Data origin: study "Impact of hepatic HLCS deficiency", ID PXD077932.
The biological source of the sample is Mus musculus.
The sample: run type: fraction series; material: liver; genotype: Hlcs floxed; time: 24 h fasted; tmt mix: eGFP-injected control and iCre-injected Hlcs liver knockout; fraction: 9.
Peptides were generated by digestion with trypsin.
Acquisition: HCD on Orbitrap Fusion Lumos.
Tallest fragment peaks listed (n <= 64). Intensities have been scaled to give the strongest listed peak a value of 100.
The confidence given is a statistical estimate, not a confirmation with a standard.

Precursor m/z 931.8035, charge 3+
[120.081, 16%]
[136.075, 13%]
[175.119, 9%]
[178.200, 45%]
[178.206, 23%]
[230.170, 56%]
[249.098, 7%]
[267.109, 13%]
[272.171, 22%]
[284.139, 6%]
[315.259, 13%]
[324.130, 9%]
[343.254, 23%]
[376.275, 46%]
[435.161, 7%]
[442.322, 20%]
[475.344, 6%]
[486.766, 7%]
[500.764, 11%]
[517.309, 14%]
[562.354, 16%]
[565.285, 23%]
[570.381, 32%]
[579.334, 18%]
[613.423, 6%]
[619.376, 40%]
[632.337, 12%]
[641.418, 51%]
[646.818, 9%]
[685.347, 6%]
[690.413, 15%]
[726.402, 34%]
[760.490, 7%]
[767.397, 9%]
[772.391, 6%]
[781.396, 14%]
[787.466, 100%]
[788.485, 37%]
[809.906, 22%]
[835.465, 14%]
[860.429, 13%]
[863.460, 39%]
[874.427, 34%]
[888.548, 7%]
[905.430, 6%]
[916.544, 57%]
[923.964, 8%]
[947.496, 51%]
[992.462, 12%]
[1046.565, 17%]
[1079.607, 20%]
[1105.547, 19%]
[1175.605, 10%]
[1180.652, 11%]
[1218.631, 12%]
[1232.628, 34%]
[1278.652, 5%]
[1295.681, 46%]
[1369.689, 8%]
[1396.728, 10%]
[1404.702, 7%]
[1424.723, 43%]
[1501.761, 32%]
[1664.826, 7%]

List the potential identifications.
#1 [TMT6plex]-TTFFHHEYPWILSASDDQTIR (confident, 99%)

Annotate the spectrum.
ion	m/z
imm(F)	120.081
imm(Y)	136.075
y1	175.119
whole tag	230.170
b6²⁺	500.764
y4	517.309
b7²⁺	565.285
b3	579.334
y5	632.337
b8²⁺	646.818
b4	726.402
a5	835.465
b5	863.460
y8	905.430
y9	992.462
y10	1105.547
y11	1218.631
y12	1404.702
y13	1501.761
y14	1664.826

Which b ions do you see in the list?
b3, b4, b5, b6, b7 and b8.

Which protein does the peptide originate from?
Coatomer subunit alpha (Copa, Q8CIE6), residues 98 to 118.

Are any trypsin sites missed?
No missed sites.